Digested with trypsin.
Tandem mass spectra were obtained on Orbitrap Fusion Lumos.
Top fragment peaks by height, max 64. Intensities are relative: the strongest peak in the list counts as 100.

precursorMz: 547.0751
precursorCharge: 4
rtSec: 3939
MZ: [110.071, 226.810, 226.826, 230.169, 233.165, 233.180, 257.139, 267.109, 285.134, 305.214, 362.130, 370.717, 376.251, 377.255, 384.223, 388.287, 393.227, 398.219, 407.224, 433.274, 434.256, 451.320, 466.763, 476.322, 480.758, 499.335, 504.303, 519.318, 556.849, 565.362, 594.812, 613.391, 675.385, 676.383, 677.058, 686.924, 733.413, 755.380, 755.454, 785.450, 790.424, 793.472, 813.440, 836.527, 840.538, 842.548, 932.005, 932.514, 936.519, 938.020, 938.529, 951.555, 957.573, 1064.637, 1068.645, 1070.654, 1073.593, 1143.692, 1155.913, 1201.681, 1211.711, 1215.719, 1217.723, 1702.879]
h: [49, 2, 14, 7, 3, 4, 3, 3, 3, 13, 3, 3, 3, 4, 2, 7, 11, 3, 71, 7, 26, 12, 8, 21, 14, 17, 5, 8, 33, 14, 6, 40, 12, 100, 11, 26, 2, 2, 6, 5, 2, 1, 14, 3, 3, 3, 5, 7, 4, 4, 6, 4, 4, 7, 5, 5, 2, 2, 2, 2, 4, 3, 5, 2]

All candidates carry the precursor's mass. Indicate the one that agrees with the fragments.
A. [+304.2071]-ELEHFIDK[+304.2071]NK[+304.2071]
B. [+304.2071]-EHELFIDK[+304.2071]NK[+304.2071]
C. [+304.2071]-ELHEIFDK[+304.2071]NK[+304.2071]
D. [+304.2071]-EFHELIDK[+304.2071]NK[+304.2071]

A

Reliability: firm
Peak labels:
| m/z | ion |
|---|---|
| 110.07 | imm. H |
| 257.14 | int HF-CO |
| 267.11 | int EH |
| 285.13 | int HF |
| 305.21 | whole tag |
| 398.22 | b_4-H2O++ |
| 407.22 | b_4++ |
| 434.26 | b_1+ |
| 451.32 | y_1+ |
| 480.76 | b_5++ |
| 499.34 | y_3++ |
| 556.85 | y_4++ |
| 565.36 | y_2+ |
| 594.81 | b_7++ |
| 613.39 | y_5++ |
| 676.38 | b_3+ |
| 686.92 | y_6++ |
| 755.45 | y_7++ |
| 785.45 | a_4+ |
| 813.44 | b_4+ |
| 1073.59 | b_6+ |